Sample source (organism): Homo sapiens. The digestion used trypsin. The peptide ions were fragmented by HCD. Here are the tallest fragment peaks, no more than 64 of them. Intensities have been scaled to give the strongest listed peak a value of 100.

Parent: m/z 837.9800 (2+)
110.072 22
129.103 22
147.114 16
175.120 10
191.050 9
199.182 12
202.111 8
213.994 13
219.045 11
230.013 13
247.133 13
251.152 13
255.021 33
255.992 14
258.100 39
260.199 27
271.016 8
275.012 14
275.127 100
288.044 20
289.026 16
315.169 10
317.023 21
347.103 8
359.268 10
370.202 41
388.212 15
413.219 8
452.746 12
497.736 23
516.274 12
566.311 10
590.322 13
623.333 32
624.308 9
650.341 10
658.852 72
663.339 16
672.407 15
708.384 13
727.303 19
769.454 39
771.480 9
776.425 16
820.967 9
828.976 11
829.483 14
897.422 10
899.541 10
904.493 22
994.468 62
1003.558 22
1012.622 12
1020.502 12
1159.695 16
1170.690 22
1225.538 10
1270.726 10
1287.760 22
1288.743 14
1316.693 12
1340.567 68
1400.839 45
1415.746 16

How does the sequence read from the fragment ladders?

Neutral mass 1673.945 Da (precursor m/z 837.9800, 2+).

We read the y series from the C-terminus, starting from water plus a proton (19.018):
y1 147.114: +128.096 = K
y2 260.199: +113.085 = L/I
y3 359.268: +99.069 = V
y? 672.407: +313.139 = a gap, left open
y? 771.480: +99.073 = V
y? 899.541: +128.061 = Q
y? 1012.622: +113.081 = L/I
y? 1159.695: +147.073 = F
y? 1287.760: +128.065 = Q
y? 1400.839: +113.079 = L/I
Delta (MH+ - last y): 274.11 = possibly H + H

Series: b; read from: N-terminus; start: a proton (1.007):
b2 275.127: +274.120 = possibly H + H
b3 388.212: +113.085 = L/I
b4 516.274: +128.062 = Q
b5 663.339: +147.065 = F
b6 776.425: +113.086 = L/I
b7 904.493: +128.068 = Q
b8 1003.558: +99.065 = V
b? 1316.693: +313.135 = a gap, left open
Remainder from the last b ion to MH+ minus water: 340.25 = a gap, left open

Partial sequence: [274.120 Da]LQFLQV[313.135 Da]VLK. Any L could be I.

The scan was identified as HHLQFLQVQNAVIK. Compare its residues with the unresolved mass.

Gap 274.120 -> HH (274.118)
Gap 313.135 -> QNA (313.139)
Calculated mass 1673.937 Da; observed 1673.945 Da.

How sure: 0.99
Peak identities: y(1) at 147.114 | y(2) at 260.199 | y(3) at 359.268 | y(6) at 672.407 | y(7) at 771.480 | y(8) at 899.541 | y(9) at 1012.622 | y(10) at 1159.695 | y(11) at 1287.760 | y(12) at 1400.839 | y(13)^2+ at 769.454 | b(2) at 275.127 | b(3) at 388.212 | b(4) at 516.274 | b(5) at 663.339 | b(6) at 776.425 | b(7) at 904.493 | b(7)^2+ at 452.746 | b(8) at 1003.558 | b(9)^2+ at 566.311 | b(10)^2+ at 623.333 | b(11) at 1316.693 | b(11)^2+ at 658.852 | b(12)^2+ at 708.384 | y(1)-H2O at 129.103 | y(11)-NH3 at 1270.726 | b(3)-H2O at 370.202 | b(11)-NH3^2+ at 650.341 | a(2) at 247.133 | p-H2O^2+ at 828.976 | int. HL at 251.152 | int. VQNA at 413.219 | imm(H) at 110.072 | p-H2O^2+ M+1 at 829.483